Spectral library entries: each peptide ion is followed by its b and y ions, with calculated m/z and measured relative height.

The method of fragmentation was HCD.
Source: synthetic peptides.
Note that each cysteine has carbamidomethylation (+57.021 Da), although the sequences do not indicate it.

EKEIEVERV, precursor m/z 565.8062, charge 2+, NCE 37
118.086|2% (y(1)),
258.145|9% (b(2)),
274.187|15% (y(2)),
387.187|23% (b(3)),
403.230|19% (y(3)),
437.237|3% (y(7) 2+),
500.271|2% (b(4)),
501.285|6% (y(8) 2+),
502.298|35% (y(4)),
507.267|3% (b(8) 2+),
631.341|69% (y(5)),
728.383|2% (b(6)),
744.425|72% (y(6)),
873.468|100% (y(7)),
1001.563|2% (y(8))

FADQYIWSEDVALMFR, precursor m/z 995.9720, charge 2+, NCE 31
175.119|6% (y(1)),
219.113|11% (b(2)),
322.187|7% (y(2)),
334.140|15% (b(3)),
453.228|13% (y(3)),
462.198|14% (b(4)),
566.312|7% (y(4)),
625.262|20% (b(5)),
637.349|11% (y(5)),
736.417|15% (y(6)),
738.346|8% (b(6)),
765.376|2% (y(12) 2+),
851.444|10% (y(7)),
924.425|2% (b(7)),
980.487|14% (y(8)),
1067.519|61% (y(9)),
1253.598|100% (y(10)),
1366.682|46% (y(11)),
1529.746|13% (y(12))

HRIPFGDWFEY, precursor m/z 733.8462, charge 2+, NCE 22
182.081|6% (y(1)),
294.167|7% (b(2)),
311.124|7% (y(2)),
407.251|14% (b(3)),
412.214|2% (b(7) 2+),
458.192|4% (y(3)),
505.254|11% (b(8) 2+),
578.788|24% (b(9) 2+),
643.309|100% (b(10) 2+),
644.271|5% (y(4)),
651.373|4% (b(5)),
708.394|2% (b(6)),
823.421|15% (b(7)),
1009.500|14% (b(8)),
1060.441|11% (y(8)),
1156.569|16% (b(9)),
1173.525|6% (y(9)),
1285.611|4% (b(10)),
1329.626|2% (y(10))

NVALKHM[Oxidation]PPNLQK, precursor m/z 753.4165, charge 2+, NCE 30
147.113|15% (y(1)),
214.119|30% (b(2)),
285.156|65% (b(3)),
388.255|5% (y(3)),
398.240|25% (b(4)),
554.800|5% (y(9) 2+),
611.342|5% (y(10) 2+),
646.861|30% (y(11) 2+),
680.364|20% (b(12) 2+),
696.404|100% (y(6)),
810.429|35% (b(7)),
843.439|20% (y(7)),
980.498|50% (y(8)),
1108.593|20% (y(9)),
1231.662|5% (b(11))

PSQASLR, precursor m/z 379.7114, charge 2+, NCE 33
175.119|31% (y(1)),
185.092|9% (b(2)),
288.203|3% (y(2)),
313.151|2% (b(3)),
375.235|9% (y(3)),
446.272|26% (y(4)),
574.331|31% (y(5)),
661.363|100% (y(6))

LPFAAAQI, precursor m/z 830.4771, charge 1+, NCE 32
211.144|57% (b(2)),
260.160|16% (y(2)),
331.198|7% (y(3)),
358.213|66% (b(3)),
402.235|2% (y(4)),
429.250|100% (b(4)),
473.272|5% (y(5)),
500.287|80% (b(5)),
571.324|55% (b(6)),
699.382|29% (b(7)),
717.393|23% (y(7))

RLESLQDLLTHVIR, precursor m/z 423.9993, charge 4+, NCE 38
175.119|28% (y(1)),
262.669|29% (y(4) 2+),
270.192|16% (b(2)),
288.203|18% (y(2)),
313.193|22% (y(5) 2+),
369.735|11% (y(6) 2+),
387.271|37% (y(3)),
399.235|42% (b(3)),
426.277|3% (y(7) 2+),
469.265|11% (b(12) 3+),
483.790|5% (y(8) 2+),
486.267|100% (b(4)),
524.330|45% (y(4)),
599.351|25% (b(5)),
625.378|71% (y(5)),
727.410|1% (b(6)),
738.462|30% (y(6)),
842.437|3% (b(7)),
851.546|7% (y(7)),
966.573|5% (y(8))

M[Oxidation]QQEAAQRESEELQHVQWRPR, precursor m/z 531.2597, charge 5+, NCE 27
276.101|28% (b(2)),
326.851|17% (y(7) 3+),
404.160|11% (b(3)),
407.232|22% (y(9) 3+),
421.243|22% (y(6) 2+),
450.246|11% (y(10) 3+),
489.773|100% (y(7) 2+),
522.271|11% (y(12) 3+),
533.202|11% (b(4)),
553.802|67% (y(8) 2+),
610.344|17% (y(9) 2+),
652.780|11% (b(11) 2+),
660.005|17% (y(15) 3+),
674.865|11% (y(10) 2+),
683.684|28% (y(16) 3+),
707.363|39% (y(17) 3+),
717.302|33% (b(12) 2+),
750.377|17% (y(18) 3+)

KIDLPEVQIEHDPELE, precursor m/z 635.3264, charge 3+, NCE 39
148.060|100% (y(1)),
242.186|6% (b(2)),
261.145|27% (y(2)),
357.213|17% (b(3)),
470.297|25% (b(4)),
487.240|4% (y(4)),
491.230|3% (y(8) 2+),
651.856|2% (b(11) 2+),
696.393|20% (b(6)),
709.370|13% (b(12) 2+),
739.326|1% (y(6)),
795.461|8% (b(7)),
822.417|3% (b(14) 2+),
923.520|6% (b(8)),
1036.604|2% (b(9)),
1165.646|4% (b(10))

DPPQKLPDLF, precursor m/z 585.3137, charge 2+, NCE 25
166.086|54% (y(1)),
213.087|71% (b(2)),
279.170|20% (y(2)),
310.140|8% (b(3)),
340.192|3% (b(6) 2+),
388.719|3% (b(7) 2+),
438.198|7% (b(4)),
446.232|22% (b(8) 2+),
479.274|100% (y(8) 2+),
491.250|38% (y(4)),
502.774|52% (b(9) 2+),
527.800|56% (y(9) 2+),
566.293|6% (b(5)),
604.334|8% (y(5)),
679.377|29% (b(6)),
732.429|9% (y(6)),
776.430|12% (b(7)),
860.488|7% (y(7)),
891.457|20% (b(8)),
957.540|93% (y(8)),
1004.541|25% (b(9))

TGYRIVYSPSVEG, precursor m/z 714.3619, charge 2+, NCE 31
159.076|4% (b(2)),
205.082|26% (y(2)),
304.150|15% (y(3)),
345.700|2% (b(6) 2+),
391.182|2% (y(4)),
427.232|5% (b(7) 2+),
470.748|16% (b(8) 2+),
478.241|11% (b(4)),
488.235|44% (y(5)),
519.274|11% (b(9) 2+),
553.796|38% (y(10) 2+),
562.790|14% (b(10) 2+),
575.267|12% (y(6)),
591.325|9% (b(5)),
612.325|2% (b(11) 2+),
690.393|34% (b(6)),
853.457|62% (b(7)),
940.489|100% (b(8)),
1106.584|61% (y(10)),
1124.573|54% (b(10)),
1223.642|40% (b(11))